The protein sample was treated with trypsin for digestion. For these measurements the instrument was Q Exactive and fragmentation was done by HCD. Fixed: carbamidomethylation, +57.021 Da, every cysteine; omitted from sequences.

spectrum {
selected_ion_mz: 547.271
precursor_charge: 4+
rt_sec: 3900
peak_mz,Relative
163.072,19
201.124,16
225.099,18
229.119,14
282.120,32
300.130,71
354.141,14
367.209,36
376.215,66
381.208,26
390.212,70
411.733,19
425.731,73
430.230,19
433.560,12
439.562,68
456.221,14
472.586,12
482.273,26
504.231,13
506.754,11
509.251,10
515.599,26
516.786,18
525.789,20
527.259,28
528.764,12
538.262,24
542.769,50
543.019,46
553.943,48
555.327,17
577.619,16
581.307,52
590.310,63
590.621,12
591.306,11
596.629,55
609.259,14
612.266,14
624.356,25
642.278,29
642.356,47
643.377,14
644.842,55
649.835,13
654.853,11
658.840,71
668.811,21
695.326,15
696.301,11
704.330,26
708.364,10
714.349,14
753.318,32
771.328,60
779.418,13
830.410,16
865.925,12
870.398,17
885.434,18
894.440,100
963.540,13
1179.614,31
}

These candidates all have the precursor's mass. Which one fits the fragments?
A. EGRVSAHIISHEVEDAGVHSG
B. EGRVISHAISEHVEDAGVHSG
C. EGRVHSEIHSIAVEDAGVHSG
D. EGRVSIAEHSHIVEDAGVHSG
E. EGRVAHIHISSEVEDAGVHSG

It's B: EGRVISHAISEHVEDAGVHSG. b and y ions that find a matching peak: 24 for A, 30 for B, 18 for C, 19 for D and 18 for E.

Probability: 0.99
Peaks accounted for:
163.072 → y2
201.124 → internal IS
225.099 → internal SH
229.119 → internal VE
282.120 → y3-H2O
300.130 → y3
354.141 → internal SEH
381.208 → b7-H2O(2+)
390.212 → b7(2+)
425.731 → b8(2+)
439.562 → b12(3+)
456.221 → y5
472.586 → b13(3+)
482.273 → b9(2+)
504.231 → y10(2+)
509.251 → y6-H2O
515.599 → b14(3+)
516.786 → b10-H2O(2+)
525.789 → b10(2+)
527.259 → y6
542.769 → precursor-H2O(4+)
543.019 → precursor-NH3(4+)
553.943 → b15(3+)
555.327 → b5
577.619 → b16(3+)
581.307 → b11-H2O(2+)
590.310 → b11(2+)
596.629 → b17(3+)
612.266 → y12(2+)
642.356 → b6
649.835 → b12-H2O(2+)
658.840 → b12(2+)
668.811 → y13(2+)
695.326 → y14-H2O(2+)
704.330 → y14(2+)
753.318 → y8-H2O
771.328 → y8
779.418 → b7
830.410 → b15(2+)
865.925 → b16(2+)
870.398 → y9
885.434 → b17-H2O(2+)
894.440 → b17(2+)
963.540 → b9
1179.614 → b11